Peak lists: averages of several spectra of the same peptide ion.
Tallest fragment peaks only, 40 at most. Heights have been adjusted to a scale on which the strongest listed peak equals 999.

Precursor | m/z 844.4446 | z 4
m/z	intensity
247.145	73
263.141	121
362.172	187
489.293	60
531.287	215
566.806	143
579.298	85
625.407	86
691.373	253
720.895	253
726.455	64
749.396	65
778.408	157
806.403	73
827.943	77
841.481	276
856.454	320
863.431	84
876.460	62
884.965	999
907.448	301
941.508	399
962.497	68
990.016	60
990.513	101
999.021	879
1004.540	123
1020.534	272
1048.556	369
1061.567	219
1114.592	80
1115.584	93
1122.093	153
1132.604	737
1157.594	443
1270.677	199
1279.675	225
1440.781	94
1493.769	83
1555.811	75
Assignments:
int FV 247.15
int FVD 362.17
y3 489.29
b10 2+ 531.29
b11 2+ 566.81
y9 2+ 579.30
b6 625.41
y5 691.37
y12 2+ 720.90
b7 726.46
y13 2+ 778.41
y6 806.40
y14 2+ 827.94
b8 841.48
y15 2+ 856.45
y16-NH3 2+ 876.46
y16 2+ 884.97
y7 907.45
y17 2+ 941.51
y18-H2O 2+ 990.02
y18-NH3 2+ 990.51
y18 2+ 999.02
b9 1004.54
y8 1020.53
y19 2+ 1048.56
b10 1061.57
b11-H2O 1114.59
b11-NH3 1115.58
y20 2+ 1122.09
b11 1132.60
y9 1157.59
y10 1270.68
b12 1279.68
y12 1440.78
b14 1493.77
y13 1555.81
Plausible peptides:
1. GIVKNLTDYGAFVDLGGVDGLLHITDMAWKR [0.99]
Mods: none
Elemental formula: C153H240N40O44S
Monoisotopic mass: 3373.7493 Da
Share of listed intensity explained: 96%
Source protein: Small ribosomal subunit protein bS1 (rpsA, P0AG67)
Residues the ladder does not order: G1-L6, G20-L21, M27-A28, W29-R31

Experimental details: Organism of origin: Escherichia coli. Fragmentation technique: HCD.